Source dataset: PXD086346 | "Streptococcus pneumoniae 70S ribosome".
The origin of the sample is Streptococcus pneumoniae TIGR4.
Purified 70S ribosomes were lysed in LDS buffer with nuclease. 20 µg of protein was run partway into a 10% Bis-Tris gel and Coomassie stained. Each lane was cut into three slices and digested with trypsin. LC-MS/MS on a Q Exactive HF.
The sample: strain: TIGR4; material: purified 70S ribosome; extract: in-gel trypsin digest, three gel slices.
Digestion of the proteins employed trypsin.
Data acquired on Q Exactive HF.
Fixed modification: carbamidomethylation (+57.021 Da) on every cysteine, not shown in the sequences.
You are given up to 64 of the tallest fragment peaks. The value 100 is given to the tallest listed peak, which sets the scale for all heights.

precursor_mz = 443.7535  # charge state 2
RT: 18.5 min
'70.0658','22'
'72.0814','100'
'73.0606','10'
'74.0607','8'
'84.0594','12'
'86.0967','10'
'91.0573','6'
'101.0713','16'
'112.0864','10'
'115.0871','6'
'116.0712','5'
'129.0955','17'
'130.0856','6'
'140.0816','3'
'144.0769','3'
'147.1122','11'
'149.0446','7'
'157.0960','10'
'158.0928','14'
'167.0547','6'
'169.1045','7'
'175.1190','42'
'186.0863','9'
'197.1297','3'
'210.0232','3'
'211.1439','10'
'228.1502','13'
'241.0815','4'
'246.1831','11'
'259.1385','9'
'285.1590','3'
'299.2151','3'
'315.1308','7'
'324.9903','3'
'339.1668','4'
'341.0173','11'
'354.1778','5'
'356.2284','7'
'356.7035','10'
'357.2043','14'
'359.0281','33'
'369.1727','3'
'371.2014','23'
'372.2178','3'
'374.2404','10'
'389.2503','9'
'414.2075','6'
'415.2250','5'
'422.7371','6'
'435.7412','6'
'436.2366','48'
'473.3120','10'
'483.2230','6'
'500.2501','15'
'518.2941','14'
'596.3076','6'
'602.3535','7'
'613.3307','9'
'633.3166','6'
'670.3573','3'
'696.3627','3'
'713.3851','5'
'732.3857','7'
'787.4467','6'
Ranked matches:
* VGQEVQVK - 99%
Formula: C38H67N11O13 | Precursor error: +0.5 ppm | Bonds covered: 6 of 7 | Source protein: Small ribosomal subunit protein bS1 (rpsA, Q8CWR9) | Position in protein: 325-332
What each peak is: V immonium = 72.0814 | Q immonium = 101.0713 | y1-NH3 = 130.0856 | y1 = 147.1122 | b2 = 157.0960 | y2 = 246.1831 | b3 = 285.1590 | GQE internal = 315.1308 | y3-H2O = 356.2284 | y6-H2O²⁺ = 356.7035 | y3 = 374.2404 | y4 = 473.3120 | y5 = 602.3535 | y6-NH3 = 713.3851
Likely co-fragmented peptide: RVDELTR, charge 2, m/z 444.75; its peaks: y1 = 175.1190 | y3 = 389.2503 | b4 = 500.2501 | y4 = 518.2941 | b5 = 613.3307